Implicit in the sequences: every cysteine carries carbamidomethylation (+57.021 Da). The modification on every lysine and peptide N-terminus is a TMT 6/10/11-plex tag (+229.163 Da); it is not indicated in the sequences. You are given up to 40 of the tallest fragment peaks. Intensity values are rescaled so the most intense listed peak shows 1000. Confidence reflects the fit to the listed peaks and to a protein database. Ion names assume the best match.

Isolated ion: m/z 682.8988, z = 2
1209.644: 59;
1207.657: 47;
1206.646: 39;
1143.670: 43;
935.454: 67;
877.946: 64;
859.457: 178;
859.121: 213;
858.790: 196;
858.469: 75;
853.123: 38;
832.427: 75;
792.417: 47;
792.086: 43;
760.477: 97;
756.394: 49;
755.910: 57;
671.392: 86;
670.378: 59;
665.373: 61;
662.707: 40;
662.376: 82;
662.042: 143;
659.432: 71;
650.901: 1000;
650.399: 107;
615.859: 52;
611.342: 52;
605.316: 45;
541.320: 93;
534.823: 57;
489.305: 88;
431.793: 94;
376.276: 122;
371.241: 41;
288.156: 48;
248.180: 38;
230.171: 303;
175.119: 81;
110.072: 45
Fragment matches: 376.28 y1, 659.43 y4, 760.48 y5, 605.32 b3, 858.47 y6-NH3, 541.32 b3-CH4SO, 650.90 precursor-CH4SO^2+, 230.17 whole tag
What it could be:
1. M[+15.9949]LDTPVSK | 90%
Molecular formula: C54[13C]8H107N11[15N]2O18S; Theoretical neutral mass: 1363.7787 Da; Error: +3.2 ppm; Bond coverage: 3 of 7; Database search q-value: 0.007; Neutral mass: 1363.783 Da; Stretches of unproven order: M1-D3, P5-S7

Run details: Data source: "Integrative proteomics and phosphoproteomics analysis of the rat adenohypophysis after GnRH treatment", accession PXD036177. Species: Rattus norvegicus. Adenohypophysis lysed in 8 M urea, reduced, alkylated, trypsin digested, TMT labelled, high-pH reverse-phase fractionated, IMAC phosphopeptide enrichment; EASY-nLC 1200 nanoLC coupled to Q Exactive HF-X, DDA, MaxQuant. Recorded for this sample: material: adenohypophysis; multiplexed conditions: negative control and GnRH (gonadorelin) treated. The enzyme used for digestion was trypsin. Fragment ions were generated by HCD.